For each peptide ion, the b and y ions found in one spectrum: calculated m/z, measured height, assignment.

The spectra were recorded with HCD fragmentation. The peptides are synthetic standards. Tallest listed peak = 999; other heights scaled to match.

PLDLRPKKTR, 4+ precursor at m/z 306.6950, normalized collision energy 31
175.119	380	y1+
202.634	30	y3++
211.144	120	b2+
276.167	649	y2+
298.182	50	b5++
300.203	320	y7+++
315.208	130	y5++
326.171	280	b3+
338.545	40	y8+++
376.240	80	y9+++
393.259	180	y6++
404.262	280	y3+
449.801	979	y7++
507.314	999	y8++
532.357	60	y4+
595.356	20	b5+
629.409	180	y5+

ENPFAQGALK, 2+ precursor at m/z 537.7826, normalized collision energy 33
147.113	150	y1+
244.093	190	b2+
260.197	100	y2+
331.234	30	y3+
388.255	170	y4+
416.240	999	y8++
473.261	10	y9++
516.314	120	y5+
587.351	480	y6+
734.420	290	y7+
831.472	500	y8+

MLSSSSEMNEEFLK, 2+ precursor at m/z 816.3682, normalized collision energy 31
147.113	210	y1+
245.132	699	b2+
260.197	140	y2+
332.164	270	b3+
407.265	220	y3+
419.196	20	b4+
536.308	260	y4+
563.758	20	y9++
665.350	170	y5+
694.306	10	y12++
779.393	310	y6+
910.434	460	y7+
1039.476	310	y8+
1126.509	529	y9+
1213.541	490	y10+
1300.573	380	y11+
1387.605	999	y12+
1500.689	80	y13+

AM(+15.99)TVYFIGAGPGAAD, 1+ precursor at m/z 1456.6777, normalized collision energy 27
219.080	50	b2+
320.127	80	b3+
419.196	170	b4+
430.193	769	y5+
487.215	809	y6+
558.252	230	y7+
582.259	160	b5+
615.273	999	y8+
728.357	519	y9+
729.328	300	b6+
842.412	250	b7+
875.426	210	y10+
899.433	150	b8+
970.470	270	b9+
1027.492	250	b10+
1038.489	140	y11+
1252.603	100	b13+
1323.640	50	b14+

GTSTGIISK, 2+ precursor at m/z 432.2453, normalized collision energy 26
147.113	140	y1+
159.076	320	b2+
234.145	210	y2+
246.108	10	b3+
347.229	170	y3+
353.211	50	y7++
403.735	40	y8++
460.313	50	y4+
517.334	420	y5+
618.382	340	y6+
705.414	999	y7+

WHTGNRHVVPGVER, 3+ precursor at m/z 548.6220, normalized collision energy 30
175.119	145	y1+
279.156	92	y5++
324.146	342	b2+
425.193	13	b3+
445.212	66	b7++
494.747	145	b8++
544.281	118	b9++
557.304	355	y5+
610.336	171	y11++
656.373	105	y6+
660.860	999	y12++
729.390	171	y13++
755.441	26	y7+
892.500	13	y8+
1087.554	13	b9+

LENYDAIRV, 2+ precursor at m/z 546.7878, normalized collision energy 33
118.086	30	y1+
243.134	410	b2+
274.187	90	y2+
357.177	80	b3+
368.703	20	y6++
387.271	80	y3+
458.309	320	y4+
573.336	420	y5+
736.399	300	y6+
850.442	999	y7+
979.484	280	y8+